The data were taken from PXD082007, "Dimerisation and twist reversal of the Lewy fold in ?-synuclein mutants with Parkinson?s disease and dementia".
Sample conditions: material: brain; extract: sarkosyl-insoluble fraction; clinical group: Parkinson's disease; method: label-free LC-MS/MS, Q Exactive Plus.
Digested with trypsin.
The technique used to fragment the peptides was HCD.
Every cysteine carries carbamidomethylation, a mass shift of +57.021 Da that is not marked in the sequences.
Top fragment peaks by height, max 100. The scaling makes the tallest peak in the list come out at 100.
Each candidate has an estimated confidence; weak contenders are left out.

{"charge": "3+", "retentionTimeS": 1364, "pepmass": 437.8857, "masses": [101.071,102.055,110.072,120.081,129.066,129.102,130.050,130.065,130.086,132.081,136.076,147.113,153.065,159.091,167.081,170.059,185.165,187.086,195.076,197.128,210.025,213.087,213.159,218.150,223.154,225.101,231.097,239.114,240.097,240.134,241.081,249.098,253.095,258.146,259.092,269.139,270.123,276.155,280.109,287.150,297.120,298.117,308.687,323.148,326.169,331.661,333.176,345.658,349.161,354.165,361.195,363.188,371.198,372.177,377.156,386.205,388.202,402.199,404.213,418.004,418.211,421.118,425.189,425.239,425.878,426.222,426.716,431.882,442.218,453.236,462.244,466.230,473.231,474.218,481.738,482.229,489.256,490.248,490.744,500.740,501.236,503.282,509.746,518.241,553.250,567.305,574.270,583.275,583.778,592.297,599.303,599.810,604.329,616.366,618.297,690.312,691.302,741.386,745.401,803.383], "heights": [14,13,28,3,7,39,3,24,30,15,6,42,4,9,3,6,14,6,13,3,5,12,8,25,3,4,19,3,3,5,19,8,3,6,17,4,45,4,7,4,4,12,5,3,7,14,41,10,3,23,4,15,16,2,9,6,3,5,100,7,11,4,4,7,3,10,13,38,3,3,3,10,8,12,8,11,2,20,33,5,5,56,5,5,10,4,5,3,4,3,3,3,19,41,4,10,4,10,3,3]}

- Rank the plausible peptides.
  QWQQHIQSEK (confidence 99%)

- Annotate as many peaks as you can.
  147.113 = y1, 276.155 = y2, 363.188 = y3, 604.329 = y5, 741.386 = y6, 371.198 = y6^2+, 333.176 = y8^3+, 592.297 = y9^2+, 583.275 = b9^2+, 129.102 = y1-18, 130.086 = y1-17, 258.146 = y2-18, 473.231 = y4-18, 474.218 = y4-17, 426.222 = y7-18^2+, 426.716 = y7-17^2+, 490.248 = y8-18^2+, 490.744 = y8-17^2+, 583.778 = y9-17^2+, 298.117 = b2-17, 425.189 = b3-18, 553.250 = b4-18, 690.312 = b5-18, 345.658 = b5-18^2+, 402.199 = b6-18^2+, 466.230 = b7-18^2+, 509.746 = b8-18^2+, 574.270 = b9-18^2+, 101.071 = a1, 287.150 = a2, 431.882 = p-18^3+, 102.055 = E immonium, 110.072 = H immonium, 159.091 = W immonium